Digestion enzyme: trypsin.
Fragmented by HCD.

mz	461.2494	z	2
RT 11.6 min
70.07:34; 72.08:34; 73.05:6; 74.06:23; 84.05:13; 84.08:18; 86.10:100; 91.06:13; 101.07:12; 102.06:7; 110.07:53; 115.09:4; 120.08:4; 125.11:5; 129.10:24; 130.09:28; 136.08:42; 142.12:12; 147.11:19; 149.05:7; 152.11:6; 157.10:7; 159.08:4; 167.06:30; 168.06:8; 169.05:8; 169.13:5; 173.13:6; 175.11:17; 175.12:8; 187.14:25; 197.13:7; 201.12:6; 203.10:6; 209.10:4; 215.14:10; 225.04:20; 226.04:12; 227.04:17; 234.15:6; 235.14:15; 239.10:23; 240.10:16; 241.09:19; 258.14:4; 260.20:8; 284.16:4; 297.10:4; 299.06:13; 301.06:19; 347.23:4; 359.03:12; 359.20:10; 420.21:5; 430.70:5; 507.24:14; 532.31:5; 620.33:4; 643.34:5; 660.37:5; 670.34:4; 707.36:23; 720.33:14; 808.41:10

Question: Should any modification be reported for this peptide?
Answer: Nope.

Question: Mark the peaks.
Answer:
| m/z | ion |
|---|---|
| 74.06 | T immonium |
| 84.05 | E-H2O immonium |
| 84.08 | K-NH3 immonium |
| 86.10 | L/I immonium |
| 102.06 | E immonium |
| 129.10 | y_1-H2O |
| 130.09 | y_1-NH3 |
| 147.11 | y_1 |
| 187.14 | a_2 |
| 197.13 | b_2-H2O |
| 215.14 | b_2 |
| 258.14 | y_2-H2O |
| 284.16 | b_3-H2O |
| 420.21 | y_4 |
| 507.24 | y_5 |
| 620.33 | y_6 |
| 707.36 | y_7 |
| 808.41 | y_8 |

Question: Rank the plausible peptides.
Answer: LTSLSGSEK - secure